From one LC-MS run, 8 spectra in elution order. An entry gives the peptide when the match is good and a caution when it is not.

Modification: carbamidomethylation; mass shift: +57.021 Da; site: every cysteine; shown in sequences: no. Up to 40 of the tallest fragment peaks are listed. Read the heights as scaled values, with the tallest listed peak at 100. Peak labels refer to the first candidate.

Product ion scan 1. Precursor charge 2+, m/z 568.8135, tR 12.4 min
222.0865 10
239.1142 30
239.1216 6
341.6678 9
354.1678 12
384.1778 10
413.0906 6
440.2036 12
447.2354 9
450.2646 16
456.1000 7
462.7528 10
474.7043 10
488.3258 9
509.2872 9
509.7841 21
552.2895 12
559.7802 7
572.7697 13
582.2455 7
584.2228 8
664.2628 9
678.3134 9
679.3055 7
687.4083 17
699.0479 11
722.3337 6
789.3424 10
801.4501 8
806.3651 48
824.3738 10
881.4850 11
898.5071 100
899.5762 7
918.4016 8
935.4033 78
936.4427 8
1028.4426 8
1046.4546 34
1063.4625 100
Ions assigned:
- y6, 687.4083
- y7 +N, 801.4501
- y8 +P, 898.5071
- b2 +TH, 239.1142
- y8-NH3, 881.4850
- y9-H2O(2+), 509.2872
- y9-NH3(2+), 509.7841
Likeliest peptide: THPNAEIAKR (confidence 0.90)
Error: +2.3 ppm; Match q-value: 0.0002; Protein: Conserved hypothetical membrane protein (CCNA_03532, A0A0H3CDJ6); Protein's organism: Caulobacter vibrioides; Measured neutral mass: 1135.612 Da

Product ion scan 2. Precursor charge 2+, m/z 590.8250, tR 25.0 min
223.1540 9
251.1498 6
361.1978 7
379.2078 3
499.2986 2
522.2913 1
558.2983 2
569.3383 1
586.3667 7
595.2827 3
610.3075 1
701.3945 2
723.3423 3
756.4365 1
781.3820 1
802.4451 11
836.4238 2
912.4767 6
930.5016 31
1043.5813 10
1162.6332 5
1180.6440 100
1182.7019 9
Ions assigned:
- y5, 586.3667
- y6 +D, 701.3945
- y7 +T, 802.4451
- y8 +Q, 930.5016
- y9 +I, 1043.5813
- y9(2+), 522.2913
- b2 +HI, 251.1498
- b3 +Q, 379.2078
- b5 +TD, 595.2827
- b6 +Q, 723.3423
- b7 +L, 836.4238
- y5-NH3, 569.3383
- b3-H2O, 361.1978
- a2, 223.1540
- p, 1180.6440
Likeliest peptide: HIQTDQLLGR (confidence 0.99)
Error: -0.5 ppm; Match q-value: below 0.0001; Protein: Ribosome maturation factor RimM (rimM, Q9A2B4); Protein's organism: Caulobacter vibrioides; Measured neutral mass: 1179.635 Da

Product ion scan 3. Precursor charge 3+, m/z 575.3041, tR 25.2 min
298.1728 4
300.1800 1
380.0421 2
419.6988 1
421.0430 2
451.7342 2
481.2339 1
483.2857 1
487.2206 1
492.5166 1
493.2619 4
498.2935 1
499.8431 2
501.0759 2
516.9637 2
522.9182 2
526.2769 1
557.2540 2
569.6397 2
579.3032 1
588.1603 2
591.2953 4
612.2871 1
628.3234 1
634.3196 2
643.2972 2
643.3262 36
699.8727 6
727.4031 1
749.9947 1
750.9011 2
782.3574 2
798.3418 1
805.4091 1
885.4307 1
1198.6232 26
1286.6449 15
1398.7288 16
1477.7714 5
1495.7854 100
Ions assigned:
- y7(2+), 451.7342
- y10 +PAQ, 1198.6232
- y11(2+) +S, 643.3262
- y12 +L, 1398.7288
- y12(2+), 699.8727
- y13 +P, 1495.7854
- b5, 526.2769
- y7-NH3, 885.4307
- y10-NH3(2+), 591.2953
- y11-H2O(2+), 634.3196
- y13-H2O, 1477.7714
- b8-NH3, 805.4091
- a3, 298.1728
- a5, 498.2935
- p-NH3(3+), 569.6397
Likeliest peptide: VEPLSPAQREEEIAR (confidence 0.90)
Error: +0.2 ppm; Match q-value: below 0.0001; Protein: DNA repair protein RecN (CCNA_02062, A0A0H3C835); Protein's organism: Caulobacter vibrioides; Measured neutral mass: 1722.890 Da

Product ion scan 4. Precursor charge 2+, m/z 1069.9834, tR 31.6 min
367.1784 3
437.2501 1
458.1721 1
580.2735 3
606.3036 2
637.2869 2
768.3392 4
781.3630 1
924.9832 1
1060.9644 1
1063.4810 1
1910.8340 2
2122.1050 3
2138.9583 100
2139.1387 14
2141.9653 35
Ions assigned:
- y5, 606.3036
- y17, 1910.8340
- b5, 580.2735
- b6 +G, 637.2869
- b7 +M, 768.3392
- p-H2O(2+), 1060.9644
- p, 2138.9583
Likeliest peptide: IDHVDGMAVEEAEHQMATR (confidence 0.90)
Error: +0.1 ppm; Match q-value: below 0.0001; Protein: Dehydrogenase with MaoC-like domain/dehydrogenase with MaoC-like domain (CCNA_03771, A0A0H3CE00); Protein's organism: Caulobacter vibrioides; Measured neutral mass: 2137.952 Da

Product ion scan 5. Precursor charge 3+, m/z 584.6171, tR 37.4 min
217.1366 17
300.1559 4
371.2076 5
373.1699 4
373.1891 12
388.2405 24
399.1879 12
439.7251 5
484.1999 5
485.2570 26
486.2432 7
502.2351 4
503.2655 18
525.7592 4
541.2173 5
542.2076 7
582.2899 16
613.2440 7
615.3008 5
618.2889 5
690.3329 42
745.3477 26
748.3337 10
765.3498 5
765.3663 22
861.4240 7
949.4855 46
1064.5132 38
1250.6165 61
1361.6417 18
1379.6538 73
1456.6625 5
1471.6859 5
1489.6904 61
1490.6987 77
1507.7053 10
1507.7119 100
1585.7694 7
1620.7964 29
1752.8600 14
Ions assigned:
- y11, 1250.6165
- b5, 502.2351
- b7 +VM[Oxidation], 748.3337
- b13, 1379.6538
- b13(2+), 690.3329
- b13-H2O, 1361.6417
- int. GEL, 300.1559
- int. M[Oxidation]KP, 373.1891
Likeliest peptide: GEMLAVM[Oxidation]GELGM[Oxidation]KPEK (confidence 0.60)
Measured neutral mass: 1750.829 Da

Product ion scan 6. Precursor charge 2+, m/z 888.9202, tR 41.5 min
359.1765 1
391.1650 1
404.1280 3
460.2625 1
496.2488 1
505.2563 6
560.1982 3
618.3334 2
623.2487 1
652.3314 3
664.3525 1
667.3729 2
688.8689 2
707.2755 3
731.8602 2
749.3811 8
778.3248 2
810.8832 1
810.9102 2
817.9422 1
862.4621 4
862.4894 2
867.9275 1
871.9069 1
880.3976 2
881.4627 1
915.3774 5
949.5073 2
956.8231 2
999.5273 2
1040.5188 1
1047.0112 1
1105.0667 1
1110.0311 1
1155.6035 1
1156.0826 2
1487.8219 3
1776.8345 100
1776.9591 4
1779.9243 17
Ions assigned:
- y4, 505.2563
- y5 +L, 618.3334
- y6 +M, 749.3811
- y7 +I, 862.4621
- y8 +H, 999.5273
- y13(2+), 810.8832
- b6, 707.2755
- b7 +A, 778.3248
- b8 +H, 915.3774
- p-NH3(2+), 880.3976
- p, 1776.8345
Likeliest peptide: GVCQDFAHIMLAVCR (confidence 0.99)
Error: -0.6 ppm; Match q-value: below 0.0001; Protein: Transglutaminase-like enzyme (CCNA_01672, A0A0H3C8M8); Protein's organism: Caulobacter vibrioides; Measured neutral mass: 1775.826 Da

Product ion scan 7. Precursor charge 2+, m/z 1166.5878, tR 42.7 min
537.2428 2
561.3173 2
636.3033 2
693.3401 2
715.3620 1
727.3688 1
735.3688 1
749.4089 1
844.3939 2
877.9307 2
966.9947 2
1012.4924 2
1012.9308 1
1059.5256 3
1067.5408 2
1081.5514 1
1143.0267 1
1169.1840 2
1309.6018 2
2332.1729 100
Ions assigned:
- y5, 561.3173
- y7 +TS, 749.4089
- y18(2+), 966.9947
- b5, 537.2428
- b6 +V, 636.3033
- b7 +G, 693.3401
- b17-NH3(2+), 877.9307
- p, 2332.1729
Likeliest peptide: AQAEHVGTEFVSDIVTSVDLSK (confidence 0.90)
Error: +0.7 ppm; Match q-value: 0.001; Protein: Thioredoxin reductase (CCNA_02964, A0A0H3CAF0); Protein's organism: Caulobacter vibrioides; Measured neutral mass: 2331.161 Da

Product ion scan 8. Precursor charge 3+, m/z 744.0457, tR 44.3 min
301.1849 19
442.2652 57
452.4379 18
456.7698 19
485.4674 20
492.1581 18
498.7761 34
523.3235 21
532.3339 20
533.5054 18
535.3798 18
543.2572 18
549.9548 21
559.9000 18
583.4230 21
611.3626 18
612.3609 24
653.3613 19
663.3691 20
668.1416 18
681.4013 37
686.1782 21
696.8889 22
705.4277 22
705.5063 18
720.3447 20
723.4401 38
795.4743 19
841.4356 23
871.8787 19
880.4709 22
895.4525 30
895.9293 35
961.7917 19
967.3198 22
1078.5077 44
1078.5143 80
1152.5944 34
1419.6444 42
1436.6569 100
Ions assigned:
- y4, 532.3339
- y5 +M, 663.3691
- y9, 1078.5143
- y12 +PCT, 1436.6569
- b5, 442.2652
- b8 +PAL, 723.4401
- b12, 1152.5944
- y12-NH3, 1419.6444
- b8-H2O, 705.4277
Likeliest peptide: LASGLPALAPCTPTGCMMLIR (confidence 0.90)
Error: +0.5 ppm; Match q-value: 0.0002; Protein: Bifunctional protein FolD (folD, B8H4A3); Protein's organism: Caulobacter vibrioides; Measured neutral mass: 2229.115 Da

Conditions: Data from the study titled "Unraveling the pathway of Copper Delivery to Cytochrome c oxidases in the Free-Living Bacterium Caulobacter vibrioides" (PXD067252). Origin (species): Caulobacter vibrioides NA1000. Proteolytic enzyme: trypsin. Data were collected on timsTOF Pro.